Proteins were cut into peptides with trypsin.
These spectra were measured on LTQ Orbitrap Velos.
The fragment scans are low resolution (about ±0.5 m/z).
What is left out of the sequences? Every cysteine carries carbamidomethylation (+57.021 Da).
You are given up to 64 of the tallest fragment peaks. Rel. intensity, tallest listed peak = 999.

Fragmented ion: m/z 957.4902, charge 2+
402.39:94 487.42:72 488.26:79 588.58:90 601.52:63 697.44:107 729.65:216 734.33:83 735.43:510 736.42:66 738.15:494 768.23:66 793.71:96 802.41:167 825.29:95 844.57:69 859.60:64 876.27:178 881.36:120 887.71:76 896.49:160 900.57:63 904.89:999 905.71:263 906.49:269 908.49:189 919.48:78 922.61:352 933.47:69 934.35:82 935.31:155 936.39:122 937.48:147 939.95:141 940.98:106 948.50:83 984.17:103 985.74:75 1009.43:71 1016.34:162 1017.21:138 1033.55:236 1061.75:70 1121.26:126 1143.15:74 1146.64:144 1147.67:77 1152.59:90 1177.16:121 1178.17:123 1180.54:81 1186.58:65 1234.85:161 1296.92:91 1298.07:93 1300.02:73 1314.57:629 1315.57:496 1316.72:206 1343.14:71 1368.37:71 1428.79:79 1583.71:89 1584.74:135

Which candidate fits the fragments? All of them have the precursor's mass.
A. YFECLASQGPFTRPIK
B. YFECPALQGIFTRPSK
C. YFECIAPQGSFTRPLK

B fits best. Matched b and y ions: 5 for A, 15 for B and 9 for C.

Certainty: high
Fragment ions: y4 = 487.42, y6 +FT = 735.43, y9 +QGI = 1033.55, y10 +L = 1146.64, y12 +PA = 1314.57, y13²⁺ +C = 738.15, y14²⁺ +E = 802.41, b6 = 768.23, b7 +L = 881.36, b8 +Q = 1009.43, b13 = 1583.71, precursor-H2O²⁺ = 948.50, y6+i = 736.42, y10+i = 1147.67, y12+i = 1315.57